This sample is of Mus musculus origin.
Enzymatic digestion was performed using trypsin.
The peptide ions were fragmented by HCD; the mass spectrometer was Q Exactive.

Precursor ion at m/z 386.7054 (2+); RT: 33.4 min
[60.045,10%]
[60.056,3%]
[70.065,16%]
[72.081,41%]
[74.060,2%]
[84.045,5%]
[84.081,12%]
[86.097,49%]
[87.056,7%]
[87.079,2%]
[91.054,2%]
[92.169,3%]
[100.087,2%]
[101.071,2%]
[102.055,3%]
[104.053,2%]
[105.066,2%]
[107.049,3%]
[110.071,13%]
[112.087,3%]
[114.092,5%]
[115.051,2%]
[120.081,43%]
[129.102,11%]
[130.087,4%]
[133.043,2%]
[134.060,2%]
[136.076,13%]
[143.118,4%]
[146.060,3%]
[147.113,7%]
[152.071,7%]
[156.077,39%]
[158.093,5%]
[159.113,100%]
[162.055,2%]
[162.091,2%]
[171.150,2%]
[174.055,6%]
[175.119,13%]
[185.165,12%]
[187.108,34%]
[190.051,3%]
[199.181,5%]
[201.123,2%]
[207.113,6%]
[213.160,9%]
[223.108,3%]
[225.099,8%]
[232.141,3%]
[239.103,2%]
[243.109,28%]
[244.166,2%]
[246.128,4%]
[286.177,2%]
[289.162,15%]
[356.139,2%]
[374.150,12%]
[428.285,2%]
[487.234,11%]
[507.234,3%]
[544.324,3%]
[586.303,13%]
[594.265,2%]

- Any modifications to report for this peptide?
  Negative.

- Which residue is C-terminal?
  The residue is histidine (H).

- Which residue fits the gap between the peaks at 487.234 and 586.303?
  The gap is 99.069, which matches valine (V), residue mass 99.068.

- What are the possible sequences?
  SVVLMSH
Certainty: 95%

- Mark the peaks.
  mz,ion
159.113,a2
86.097,imm L/I
72.081,imm V
156.077,y1
187.108,b2
243.109,y2
110.071,imm H
586.303,y5
374.150,y3
185.165,int VL-28
487.234,y4
60.045,a1
213.160,int VL
225.099,y2-18
286.177,b3
356.139,y3-18
104.053,imm M

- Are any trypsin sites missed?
  No missed sites.

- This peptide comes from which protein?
  Phosphoglycerate kinase 1 (Pgk1, P09411), residues 57 to 63 (not unique: other genes encoding it, 1).

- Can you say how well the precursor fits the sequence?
  The mass error is +1.7 ppm, as the calculated m/z is 386.7047.